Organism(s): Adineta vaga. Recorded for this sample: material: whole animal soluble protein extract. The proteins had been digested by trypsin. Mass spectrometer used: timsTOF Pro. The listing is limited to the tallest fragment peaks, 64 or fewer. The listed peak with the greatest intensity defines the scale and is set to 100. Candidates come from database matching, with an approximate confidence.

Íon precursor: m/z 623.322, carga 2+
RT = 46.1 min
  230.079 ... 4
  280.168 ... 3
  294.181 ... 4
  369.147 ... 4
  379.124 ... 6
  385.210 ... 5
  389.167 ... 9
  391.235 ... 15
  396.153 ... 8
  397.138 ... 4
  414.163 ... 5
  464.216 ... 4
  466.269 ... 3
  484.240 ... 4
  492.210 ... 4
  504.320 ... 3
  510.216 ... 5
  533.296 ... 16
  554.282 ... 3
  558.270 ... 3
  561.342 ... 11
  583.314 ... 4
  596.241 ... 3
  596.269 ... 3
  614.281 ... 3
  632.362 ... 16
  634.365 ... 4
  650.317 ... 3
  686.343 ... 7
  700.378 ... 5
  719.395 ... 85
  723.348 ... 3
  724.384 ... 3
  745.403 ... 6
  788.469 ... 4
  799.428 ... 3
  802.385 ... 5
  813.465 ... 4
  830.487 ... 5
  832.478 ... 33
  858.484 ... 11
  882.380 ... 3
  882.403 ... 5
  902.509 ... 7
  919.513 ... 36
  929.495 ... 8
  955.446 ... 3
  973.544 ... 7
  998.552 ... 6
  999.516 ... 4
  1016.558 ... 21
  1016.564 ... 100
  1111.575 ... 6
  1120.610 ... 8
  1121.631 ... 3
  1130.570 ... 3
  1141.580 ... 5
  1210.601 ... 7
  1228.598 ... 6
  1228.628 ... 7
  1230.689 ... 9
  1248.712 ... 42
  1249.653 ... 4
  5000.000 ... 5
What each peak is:
ion	m/z
y5	533.296
y6	632.362
y7	719.395
y8	832.478
y9	919.513
y10	1016.564
b2	230.079
b4	414.163
b6	614.281
y10-18	998.552
b4-18	396.153
b4-17	397.138
b5-17	510.216
b6-18	596.269
int PSLS	385.210
int SVSD	389.167
Top hit: DNPSLSVSDIAK
Conf.: 0.99
Monoisotopic mass: 1244.6248 Da; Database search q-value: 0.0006; Measured neutral mass: 1244.629 Da; Order taken from the database: D1-N2, S8-K12